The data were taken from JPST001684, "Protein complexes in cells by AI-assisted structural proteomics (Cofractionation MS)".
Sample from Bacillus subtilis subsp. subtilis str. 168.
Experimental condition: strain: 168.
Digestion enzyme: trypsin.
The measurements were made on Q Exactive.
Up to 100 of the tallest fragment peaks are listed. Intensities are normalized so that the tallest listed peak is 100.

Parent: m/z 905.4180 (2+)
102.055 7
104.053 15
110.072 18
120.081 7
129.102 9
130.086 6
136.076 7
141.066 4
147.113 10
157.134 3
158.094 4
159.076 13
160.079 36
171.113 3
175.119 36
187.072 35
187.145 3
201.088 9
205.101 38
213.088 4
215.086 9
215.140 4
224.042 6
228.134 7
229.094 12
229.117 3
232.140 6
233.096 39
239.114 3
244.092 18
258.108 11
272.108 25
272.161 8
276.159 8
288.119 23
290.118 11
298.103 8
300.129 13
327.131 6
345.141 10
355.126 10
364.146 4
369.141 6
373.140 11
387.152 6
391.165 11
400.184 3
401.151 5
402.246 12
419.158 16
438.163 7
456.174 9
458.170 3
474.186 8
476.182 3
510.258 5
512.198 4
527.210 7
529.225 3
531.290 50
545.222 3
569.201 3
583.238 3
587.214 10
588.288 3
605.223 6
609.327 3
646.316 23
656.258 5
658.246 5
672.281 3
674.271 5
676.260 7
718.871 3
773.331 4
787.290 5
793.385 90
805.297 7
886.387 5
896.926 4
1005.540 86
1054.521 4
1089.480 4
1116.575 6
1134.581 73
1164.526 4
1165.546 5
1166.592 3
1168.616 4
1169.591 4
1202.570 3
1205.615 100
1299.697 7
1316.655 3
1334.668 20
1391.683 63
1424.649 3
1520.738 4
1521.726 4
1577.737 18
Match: MTGEGEAEVIFDEQVR (prob. 0.99)
Mods: none
Chemical formula: C76H120N20O29S
Calculated mass: 1808.8251 Da
Mass error: -2.0 ppm
Backbone bonds with an ion: 12 of 15
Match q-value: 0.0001
From protein: tRNA-specific 2-thiouridylase MnmA (mnmA, O35020)
Taxon: Bacillus subtilis
Residues whose order the peaks leave open: M1-T2, V9-I10, Q14-V15
Peak labels: 102.055: immonium E; 104.053: immonium M; 120.081: immonium F; 141.066: int. TG-H2O; 158.094: y_1-NH3; 159.076: int. TG; 175.119: y_1; 187.072: int. GE; 201.088: int. EA; 205.101: a_2; 215.086: b_2-H2O; 228.134: int. QV; 229.117: int. EV; 233.096: b_2; 244.092: int. GEG; 258.108: int. EQ; 272.108: b_3-H2O; 288.119: int. TGE; 290.118: b_3; 345.141: int. TGEG; 387.152: int. EGEA; 391.165: a_4; 401.151: b_4-H2O; 402.246: y_3; 419.158: b_4; 458.170: b_5-H2O; 476.182: b_5; 531.290: y_4; 587.214: b_6-H2O; 605.223: b_6; 646.316: y_5; 658.246: b_7-H2O; 676.260: b_7; 787.290: b_8-H2O; 793.385: y_6; 805.297: b_8; 1005.540: y_8; 1116.575: y_9-H2O; 1134.581: y_9; 1164.526: b_11; 1205.615: y_10; 1316.655: y_11-H2O; 1334.668: y_11; 1391.683: y_12; 1520.738: y_13; 1577.737: y_14